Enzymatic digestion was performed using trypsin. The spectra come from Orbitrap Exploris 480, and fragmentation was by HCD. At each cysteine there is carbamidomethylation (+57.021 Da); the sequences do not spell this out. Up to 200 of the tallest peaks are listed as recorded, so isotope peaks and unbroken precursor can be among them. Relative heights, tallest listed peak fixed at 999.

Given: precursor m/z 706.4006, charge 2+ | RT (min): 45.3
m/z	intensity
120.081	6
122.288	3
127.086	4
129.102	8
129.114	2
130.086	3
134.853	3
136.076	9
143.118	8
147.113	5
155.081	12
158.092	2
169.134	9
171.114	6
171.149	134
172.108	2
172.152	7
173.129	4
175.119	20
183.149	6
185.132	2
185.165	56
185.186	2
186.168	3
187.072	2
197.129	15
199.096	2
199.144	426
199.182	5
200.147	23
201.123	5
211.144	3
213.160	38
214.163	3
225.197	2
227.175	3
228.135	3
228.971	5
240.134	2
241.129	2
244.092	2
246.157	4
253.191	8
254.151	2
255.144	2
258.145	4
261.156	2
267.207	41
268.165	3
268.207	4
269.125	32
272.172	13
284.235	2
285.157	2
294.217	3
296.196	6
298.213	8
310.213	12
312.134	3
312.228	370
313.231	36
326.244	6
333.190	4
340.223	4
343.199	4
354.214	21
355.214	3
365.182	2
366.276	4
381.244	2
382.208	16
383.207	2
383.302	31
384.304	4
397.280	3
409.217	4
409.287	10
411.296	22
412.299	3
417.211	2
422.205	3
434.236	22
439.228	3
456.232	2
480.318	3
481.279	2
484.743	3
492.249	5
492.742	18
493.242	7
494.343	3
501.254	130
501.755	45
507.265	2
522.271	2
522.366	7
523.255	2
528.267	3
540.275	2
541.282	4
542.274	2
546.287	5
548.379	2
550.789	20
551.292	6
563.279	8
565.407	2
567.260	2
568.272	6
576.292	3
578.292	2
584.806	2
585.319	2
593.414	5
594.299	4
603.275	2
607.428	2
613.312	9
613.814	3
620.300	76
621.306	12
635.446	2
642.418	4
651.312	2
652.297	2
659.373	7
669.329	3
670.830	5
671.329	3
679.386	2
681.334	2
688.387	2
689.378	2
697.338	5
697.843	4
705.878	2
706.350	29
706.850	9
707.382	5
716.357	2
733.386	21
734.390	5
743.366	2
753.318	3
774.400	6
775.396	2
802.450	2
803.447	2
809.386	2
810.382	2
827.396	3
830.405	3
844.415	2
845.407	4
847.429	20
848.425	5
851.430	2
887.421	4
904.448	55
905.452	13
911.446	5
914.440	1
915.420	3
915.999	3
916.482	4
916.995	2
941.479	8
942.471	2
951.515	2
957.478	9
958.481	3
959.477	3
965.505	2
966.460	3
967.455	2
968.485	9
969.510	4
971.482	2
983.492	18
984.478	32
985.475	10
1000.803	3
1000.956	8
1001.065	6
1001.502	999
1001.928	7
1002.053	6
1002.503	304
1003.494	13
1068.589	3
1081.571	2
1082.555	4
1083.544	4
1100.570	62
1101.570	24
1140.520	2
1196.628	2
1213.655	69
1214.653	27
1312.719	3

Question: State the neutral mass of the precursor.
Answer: First m/z − 1.00728, then × 2: 1410.787 Da.

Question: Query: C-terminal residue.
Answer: Arginine, written R.

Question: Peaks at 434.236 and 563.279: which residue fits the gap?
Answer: The peaks are 129.043 apart, matching glutamate (E) with residue mass 129.043.

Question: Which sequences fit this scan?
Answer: VVLVPGNIGETSAR (0.99)

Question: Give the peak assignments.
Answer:
175.12,y1
246.16,y2
333.19,y3
434.24,y4
563.28,y5
620.30,y6
733.39,y7
847.43,y8
904.45,y9
1001.50,y10
501.25,y10 2+
1100.57,y11
550.79,y11 2+
1213.66,y12
1312.72,y13
199.14,b2
312.23,b3
411.30,b4
158.09,y1-NH3
417.21,y4-NH3
603.28,y6-NH3
716.36,y7-NH3
830.41,y8-NH3
887.42,y9-NH3
983.49,y10-H2O
984.48,y10-NH3
492.25,y10-H2O 2+
492.74,y10-NH3 2+
1082.56,y11-H2O
1083.54,y11-NH3
542.27,y11-NH3 2+
1196.63,y12-NH3
294.22,b3-H2O
171.15,a2
284.24,a3
383.30,a4
127.09,internal PG-CO
143.12,internal IG-CO
155.08,internal PG
169.13,internal VP-CO
171.11,internal IG
185.17,internal VL-CO
187.07,internal GE
197.13,internal VP
213.16,internal VL
228.14,internal NI
254.15,internal VPG
269.13,internal PGN
285.16,internal GNI
310.21,internal LVP
382.21,internal PGNI
439.23,internal PGNIG
568.27,internal PGNIGE
129.11,imm R
172.15,a2 M+1
186.17,internal VL-CO M+1
200.15,b2 M+1
214.16,internal VL M+1
313.23,b3 M+1
384.30,a4 M+1
412.30,b4 M+1
493.24,y10-NH3 2+ M+1
501.76,y10 2+ M+1
551.29,y11 2+ M+1
621.31,y6 M+1
734.39,y7 M+1
848.43,y8 M+1
905.45,y9 M+1
985.48,y10-NH3 M+1
1002.50,y10 M+1
1101.57,y11 M+1
1214.65,y12 M+1